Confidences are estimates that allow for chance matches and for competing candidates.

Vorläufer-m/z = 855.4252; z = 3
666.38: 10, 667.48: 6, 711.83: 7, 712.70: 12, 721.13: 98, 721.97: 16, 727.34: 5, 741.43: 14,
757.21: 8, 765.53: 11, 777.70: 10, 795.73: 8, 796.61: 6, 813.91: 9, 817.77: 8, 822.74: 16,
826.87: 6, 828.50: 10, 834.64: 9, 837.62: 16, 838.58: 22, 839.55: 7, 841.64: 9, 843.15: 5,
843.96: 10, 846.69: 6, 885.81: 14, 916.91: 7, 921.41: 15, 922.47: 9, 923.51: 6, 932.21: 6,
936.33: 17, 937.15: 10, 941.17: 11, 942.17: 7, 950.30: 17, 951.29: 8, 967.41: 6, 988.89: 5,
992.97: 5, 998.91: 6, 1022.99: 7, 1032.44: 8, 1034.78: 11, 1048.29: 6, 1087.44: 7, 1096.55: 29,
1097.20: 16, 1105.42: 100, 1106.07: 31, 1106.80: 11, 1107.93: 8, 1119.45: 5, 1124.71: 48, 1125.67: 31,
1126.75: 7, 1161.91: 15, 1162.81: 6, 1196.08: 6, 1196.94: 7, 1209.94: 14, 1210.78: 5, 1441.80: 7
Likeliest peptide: GGQIPQLTDTLPDTNM(ox)TVYDQIK
Confidence: 0.90
Not ruled out: none close
Modifications: oxidation on M16; Chemical formula: C110H178N28O40S; Precursor mass error: +2.4 ppm; Backbone bonds with an ion: 9 of 22; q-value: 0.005
Ion assignments:
1105.42,y_19 2+
721.13,y_12 2+
1124.71,b_11
1125.67,b_11 iso1
950.30,b_18 2+
936.33,y_16 2+
1161.91,y_20 2+
1209.94,b_22 2+
885.81,y_15 2+
941.17,b_18-H2O 2+
765.53,y_6
777.70,y_13 2+
666.38,y_5

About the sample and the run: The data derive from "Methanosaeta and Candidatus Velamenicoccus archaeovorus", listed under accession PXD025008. Recorded for this sample: run type: fraction series; organism: Methanosaeta and Candidatus Velamenicoccus archaeovorus (enrichment culture); material: cells; medium: methanogenic medium with limonene as carbon source; extract: 10 000 S pellet (10kS cells); fraction: gel slice 04. Peptides were generated by digestion with trypsin. Which instrument and fragmentation? LTQ Orbitrap Velos and CID. The fragment scans are low resolution (about ±0.5 m/z).